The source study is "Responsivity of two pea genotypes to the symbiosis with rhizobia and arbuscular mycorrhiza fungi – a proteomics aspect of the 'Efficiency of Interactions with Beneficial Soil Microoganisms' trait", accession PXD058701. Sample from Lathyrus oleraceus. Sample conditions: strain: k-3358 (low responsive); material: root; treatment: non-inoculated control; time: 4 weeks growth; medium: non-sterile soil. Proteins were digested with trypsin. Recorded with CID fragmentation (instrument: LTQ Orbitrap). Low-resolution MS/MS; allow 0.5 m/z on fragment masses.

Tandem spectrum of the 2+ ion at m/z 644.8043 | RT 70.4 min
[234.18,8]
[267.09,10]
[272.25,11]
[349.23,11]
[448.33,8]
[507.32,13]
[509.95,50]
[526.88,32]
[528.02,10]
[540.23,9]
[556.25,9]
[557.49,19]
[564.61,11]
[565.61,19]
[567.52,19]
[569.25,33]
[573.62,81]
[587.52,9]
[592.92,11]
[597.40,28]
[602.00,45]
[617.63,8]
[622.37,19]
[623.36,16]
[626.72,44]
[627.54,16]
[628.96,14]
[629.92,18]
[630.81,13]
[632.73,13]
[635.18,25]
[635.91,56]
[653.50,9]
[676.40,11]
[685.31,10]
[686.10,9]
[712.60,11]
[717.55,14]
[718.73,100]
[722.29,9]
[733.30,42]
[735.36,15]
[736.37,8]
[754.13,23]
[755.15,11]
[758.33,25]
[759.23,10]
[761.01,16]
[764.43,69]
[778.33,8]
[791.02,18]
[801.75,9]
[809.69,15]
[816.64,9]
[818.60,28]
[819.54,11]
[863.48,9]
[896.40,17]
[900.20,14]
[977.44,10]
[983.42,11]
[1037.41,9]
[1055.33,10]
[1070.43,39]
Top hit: AFSSYGDIVDSK, 99%
Calculated mass: 1287.5983 Da; Backbone bonds with an ion: 8 of 11; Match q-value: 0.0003; Measured neutral mass: 1287.594 Da; Stretches of unproven order: A1-F2, D7-I8, S11-K12
Assigned peaks: 234.18 y2, 349.23 y3, 448.33 y4, 676.40 y6, 733.30 y7, 896.40 y8, 983.42 y9, 1070.43 y10, 556.25 b5, 1055.33 b10, 1037.41 b10-H2O, 635.91 p-H2O^2